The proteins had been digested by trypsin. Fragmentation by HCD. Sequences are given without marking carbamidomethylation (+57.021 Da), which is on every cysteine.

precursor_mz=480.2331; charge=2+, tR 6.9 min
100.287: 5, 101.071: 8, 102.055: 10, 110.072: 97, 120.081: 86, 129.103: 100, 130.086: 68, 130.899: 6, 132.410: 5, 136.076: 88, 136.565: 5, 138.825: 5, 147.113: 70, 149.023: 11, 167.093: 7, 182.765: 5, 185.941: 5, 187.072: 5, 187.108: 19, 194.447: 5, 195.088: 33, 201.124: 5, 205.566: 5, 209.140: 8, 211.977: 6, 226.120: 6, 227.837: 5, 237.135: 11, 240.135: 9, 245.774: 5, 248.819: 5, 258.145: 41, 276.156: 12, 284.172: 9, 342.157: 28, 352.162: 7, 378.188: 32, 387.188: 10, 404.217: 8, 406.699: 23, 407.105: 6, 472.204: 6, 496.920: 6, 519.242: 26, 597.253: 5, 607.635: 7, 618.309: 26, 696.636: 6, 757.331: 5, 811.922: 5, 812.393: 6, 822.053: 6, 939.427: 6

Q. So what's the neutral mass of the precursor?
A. Computed: 958.452 Da. Method: (m/z − 1.00728) × 2.

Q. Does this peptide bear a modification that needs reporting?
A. None to report.

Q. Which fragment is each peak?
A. y1 (147.113) | y2 (276.156) | y3 (404.217) | y4 (519.242) | y5 (618.309) | y6++ (378.188) | y7 (812.393) | y7++ (406.699) | b3 (342.157) | y1-H2O (129.103) | y1-NH3 (130.086) | y2-H2O (258.145) | y3-NH3 (387.188) | int GH-CO (167.093) | int GH (195.088) | int HV-CO (209.140) | int HV (237.135) | int HVD (352.162) | int VDQE (472.204) | Q immonium (101.071) | E immonium (102.055) | H immonium (110.072) | F immonium (120.081)

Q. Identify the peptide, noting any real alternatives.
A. FGHVDQEK
ID confidence: 99%
Other candidates: nothing close

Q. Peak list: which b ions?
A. b3.

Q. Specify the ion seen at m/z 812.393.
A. The ion at m/z 812.393 is y7, corresponding to the last 7 residues (GHVDQEK), charge 1+.